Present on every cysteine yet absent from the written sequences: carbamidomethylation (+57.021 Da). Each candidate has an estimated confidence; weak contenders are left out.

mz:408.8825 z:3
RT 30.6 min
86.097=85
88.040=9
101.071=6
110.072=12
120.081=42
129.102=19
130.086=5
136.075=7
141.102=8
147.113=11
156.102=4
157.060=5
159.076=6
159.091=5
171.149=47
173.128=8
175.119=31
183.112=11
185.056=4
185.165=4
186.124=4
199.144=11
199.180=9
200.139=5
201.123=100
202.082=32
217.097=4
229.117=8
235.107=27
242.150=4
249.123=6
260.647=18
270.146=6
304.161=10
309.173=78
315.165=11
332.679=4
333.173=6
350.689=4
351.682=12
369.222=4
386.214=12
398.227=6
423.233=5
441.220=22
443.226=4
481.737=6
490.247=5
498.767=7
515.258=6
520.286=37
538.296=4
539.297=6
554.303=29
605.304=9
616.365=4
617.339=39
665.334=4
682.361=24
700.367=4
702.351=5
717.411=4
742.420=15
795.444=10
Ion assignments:
ion	m/z
y_1+ +R	175.12
y_2+ +E	304.16
y_3+ +H	441.22
y_4+ +I	554.30
y_5+ +Q	682.36
y_6+ +L	795.44
y_6++	398.23
y_8++ +SN	498.77
b_2+ +DL	229.12
y_5-NH3+	665.33
y_5-H2O++	332.68
y_5-NH3++	333.17
y_8-NH3++	490.25
a_1+	88.04
a_2+	201.12
int LSN	315.17
int SNLQ	443.23
imm(L/I)	86.10
imm(Q)	101.07
imm(H)	110.07
Assignment: DLSNLQIHER (prob. 0.99)
Modifications: none
Formula: C51H85N17O18
Calculated monoisotopic mass: 1223.6258 Da
Precursor mass error: -0.1 ppm
Intensity explained: 41%
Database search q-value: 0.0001
Source protein: Tetratricopeptide repeat-containing protein (TGGT1_223710, S7UW94)
Position in protein: 127-136
Neutral mass: 1223.626 Da
Order taken from the database: D1-L2, S3-N4

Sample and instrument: The sample originates from Toxoplasma gondii GT1. Toxoplasma gondii tachyzoites with the rhoptry kinase RON13 knocked down were compared with parental parasites. RON4 was immunoprecipitated and analysed by mass spectrometry to study the RON complex. The study aims to show how RON13 affects phosphorylation and invasion. Proteolysis was carried out with trypsin. Mass spectrometer used: Q Exactive Plus.